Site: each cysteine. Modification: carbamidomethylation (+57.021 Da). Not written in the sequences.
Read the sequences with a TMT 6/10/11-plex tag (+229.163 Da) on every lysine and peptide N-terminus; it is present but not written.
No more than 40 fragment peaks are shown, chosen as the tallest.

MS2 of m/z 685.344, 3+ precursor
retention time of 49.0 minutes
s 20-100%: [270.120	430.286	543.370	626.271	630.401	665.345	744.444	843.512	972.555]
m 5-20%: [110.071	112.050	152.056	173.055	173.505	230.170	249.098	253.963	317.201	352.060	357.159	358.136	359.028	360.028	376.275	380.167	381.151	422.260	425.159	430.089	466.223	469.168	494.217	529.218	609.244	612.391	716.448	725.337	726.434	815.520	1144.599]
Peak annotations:
immonium H 110.071
internal GD 173.055
whole tag 230.170
y2 270.120
b1 317.201
internal PMQ 357.159
internal GDNA 358.136
y3-H2O 380.167
y3-NH3 381.151
b2 430.286
internal PMQH 494.217
y4 529.218
b3 543.370
y5-NH3 609.244
b4-H2O 612.391
y5 626.271
b4 630.401
a5 716.448
y6 725.337
b5-H2O 726.434
b5 744.444
a6 815.520
b6 843.512
b7 972.555
b9 1144.599
Top candidate: SLLSNVEGDNAVPMQHN
Reliability: near certain, 99%
Other possibilities: none
Elemental formula: C83[13C]4H141N24[15N]O30S | Share of listed intensity explained: 77% | Bonds covered: 12 of 16 | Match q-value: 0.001 | Protein: Carbonic anhydrase 1 (CA1, P00915) | Protein positions: 229-245 | Protein's organism: Homo sapiens | Neutral mass: 2053.010 Da | Order taken from the database: G8-D9, N10-A11, M14-Q15, H16-N17

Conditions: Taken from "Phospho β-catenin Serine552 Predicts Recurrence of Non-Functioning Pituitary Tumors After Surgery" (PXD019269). Sample origin: Homo sapiens. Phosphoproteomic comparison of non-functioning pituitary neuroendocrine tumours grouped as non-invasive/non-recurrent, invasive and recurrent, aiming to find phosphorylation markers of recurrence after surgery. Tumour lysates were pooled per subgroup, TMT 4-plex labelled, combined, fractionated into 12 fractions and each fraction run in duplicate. Sample details: material: pituitary tumour tissue; clinical group: non-functioning pituitary tumour; extract: TiO2 phosphopeptide enrichment; tmt channels: non-invasive/non-recurrent (126), invasive (127, 129), recurrent (130); fraction: bRPLC fraction 7. Proteins were cut into peptides with trypsin. How were the spectra acquired? On LTQ Orbitrap, using HCD.